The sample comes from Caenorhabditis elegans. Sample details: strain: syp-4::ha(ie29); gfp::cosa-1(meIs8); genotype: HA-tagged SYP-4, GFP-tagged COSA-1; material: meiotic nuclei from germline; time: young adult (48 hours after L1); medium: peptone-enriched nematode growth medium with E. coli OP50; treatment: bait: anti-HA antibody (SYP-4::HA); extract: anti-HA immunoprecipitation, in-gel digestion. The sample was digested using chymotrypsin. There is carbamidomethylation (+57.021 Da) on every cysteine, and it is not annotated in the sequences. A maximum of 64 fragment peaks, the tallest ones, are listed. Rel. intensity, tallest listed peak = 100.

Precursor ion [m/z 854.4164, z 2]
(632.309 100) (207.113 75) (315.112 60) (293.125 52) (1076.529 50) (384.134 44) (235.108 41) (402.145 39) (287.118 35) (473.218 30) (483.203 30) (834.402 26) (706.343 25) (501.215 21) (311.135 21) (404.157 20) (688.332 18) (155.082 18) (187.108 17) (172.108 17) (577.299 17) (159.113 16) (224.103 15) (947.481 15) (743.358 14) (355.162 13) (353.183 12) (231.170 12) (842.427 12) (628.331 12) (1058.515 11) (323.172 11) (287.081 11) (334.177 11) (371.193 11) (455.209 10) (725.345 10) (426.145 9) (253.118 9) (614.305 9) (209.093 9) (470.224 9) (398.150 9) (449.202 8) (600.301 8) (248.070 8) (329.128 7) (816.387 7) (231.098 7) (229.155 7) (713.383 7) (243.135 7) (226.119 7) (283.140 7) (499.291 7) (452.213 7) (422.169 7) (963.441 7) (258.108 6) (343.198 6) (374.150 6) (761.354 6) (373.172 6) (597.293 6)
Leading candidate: SFVDKEQLEPGCSVL (very high)
PTMs: only the fixed ones; Monoisotopic mass: 1706.8185 Da; Mass error: -0.2 ppm; Backbone bonds with an ion: 9 of 14; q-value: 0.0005; From protein: Probable 26S proteasome regulatory subunit 4 (rpt-2, O16368); Precursor neutral mass: 1706.818 Da; Residues whose order the peaks leave open: S1-F2, P10-S13, V14-L15
Identified fragments:
mz,ion
207.113,a2
231.170,y2
235.108,b2
315.112,internal-PGC
334.177,b3
343.198,internal-VDK
353.183,internal-EQL-18
355.162,internal-DKE-18
371.193,internal-EQL
373.172,internal-DKE
402.145,internal-PGCS
449.202,b4
499.291,internal-KEQL
501.215,internal-PGCSV
577.299,b5
632.309,y6
688.332,b6-18
706.343,b6
761.354,y7
816.387,b7-18
834.402,b7
947.481,b8
1058.515,b9-18
1076.529,b9